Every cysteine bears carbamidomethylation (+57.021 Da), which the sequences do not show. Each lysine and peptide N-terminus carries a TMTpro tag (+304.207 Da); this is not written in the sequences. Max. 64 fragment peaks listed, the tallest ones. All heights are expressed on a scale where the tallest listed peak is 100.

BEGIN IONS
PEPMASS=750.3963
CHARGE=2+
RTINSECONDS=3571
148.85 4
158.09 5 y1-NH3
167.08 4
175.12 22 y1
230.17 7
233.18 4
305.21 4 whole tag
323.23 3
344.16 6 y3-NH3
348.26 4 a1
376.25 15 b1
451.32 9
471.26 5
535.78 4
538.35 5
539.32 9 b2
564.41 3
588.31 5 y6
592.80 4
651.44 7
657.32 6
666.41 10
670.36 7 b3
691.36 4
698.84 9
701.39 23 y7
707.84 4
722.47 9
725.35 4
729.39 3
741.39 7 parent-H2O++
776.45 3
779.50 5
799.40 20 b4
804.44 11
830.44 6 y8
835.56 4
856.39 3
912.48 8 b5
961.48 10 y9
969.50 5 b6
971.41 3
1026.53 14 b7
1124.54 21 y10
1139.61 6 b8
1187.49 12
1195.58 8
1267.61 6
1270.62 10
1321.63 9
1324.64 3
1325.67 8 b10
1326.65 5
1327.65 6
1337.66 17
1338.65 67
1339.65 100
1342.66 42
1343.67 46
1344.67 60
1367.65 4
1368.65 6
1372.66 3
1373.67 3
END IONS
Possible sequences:
1) AYMELGGLGER, very high
Calculated monoisotopic mass: 1498.7775 Da
Bond coverage: 9 of 10
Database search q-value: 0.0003
Cleavage: one end was not made by the enzyme

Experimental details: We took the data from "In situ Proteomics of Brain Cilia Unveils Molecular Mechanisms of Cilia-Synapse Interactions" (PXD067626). The sample derives from Mus musculus. The proteins had been digested by trypsin. Fragment ions were generated by HCD.